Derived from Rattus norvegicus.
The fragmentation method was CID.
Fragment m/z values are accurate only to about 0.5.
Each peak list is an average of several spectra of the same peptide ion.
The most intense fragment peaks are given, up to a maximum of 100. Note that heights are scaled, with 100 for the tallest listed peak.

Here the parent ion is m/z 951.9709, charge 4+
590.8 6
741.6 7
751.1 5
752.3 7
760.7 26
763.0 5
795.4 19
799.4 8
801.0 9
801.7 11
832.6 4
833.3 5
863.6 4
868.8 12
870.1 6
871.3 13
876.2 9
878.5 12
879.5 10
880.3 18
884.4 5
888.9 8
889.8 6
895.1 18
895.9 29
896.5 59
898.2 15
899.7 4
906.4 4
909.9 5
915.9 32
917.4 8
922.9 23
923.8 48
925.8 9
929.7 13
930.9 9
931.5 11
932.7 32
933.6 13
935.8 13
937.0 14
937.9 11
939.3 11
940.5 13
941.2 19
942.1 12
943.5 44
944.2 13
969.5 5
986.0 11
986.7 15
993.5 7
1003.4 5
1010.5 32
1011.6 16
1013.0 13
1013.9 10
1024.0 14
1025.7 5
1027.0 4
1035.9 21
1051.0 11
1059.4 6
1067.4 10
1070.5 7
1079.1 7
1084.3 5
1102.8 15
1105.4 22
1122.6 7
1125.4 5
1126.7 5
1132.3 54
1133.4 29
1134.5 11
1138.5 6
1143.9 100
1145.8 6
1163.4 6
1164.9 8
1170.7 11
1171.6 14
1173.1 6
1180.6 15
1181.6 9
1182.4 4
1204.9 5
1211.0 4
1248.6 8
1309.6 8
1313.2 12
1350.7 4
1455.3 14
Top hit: E(-18.01)GKPVYISLPHFLHASPDVSEPIEGLNPNEDEHR [99%]
Modifications: cyclisation to pyroglutamate on E1 | Molecular formula: C170H254N46O54 | Intensity explained: 34% | Bond coverage: 15 of 33 | Order not shown by the fragments: E1-L9, P10-F12, P17-D18, P22-I23, G25-L26, N29-R34
Labelled peaks:
1143.9 → b21^2+
896.5 → y7
1010.5 → y8
932.7 → b26^3+
1035.9 → b19^2+
880.3 → b16^2+
1011.6 → y8 isotope
1180.6 → y10
1171.6 → y21^2+
1024.0 → y18^2+
1455.3 → b27^2+
1313.2 → b24^2+
878.5 → y7-H2O
986.0 → b18^2+
1067.4 → y19^2+
1181.6 → y10 isotope
801.0 → b14^2+
1248.6 → b23^2+
799.4 → y6
1309.6 → y11
993.5 → y8-NH3
1079.1 → b20^2+
969.5 → b9
1350.7 → b12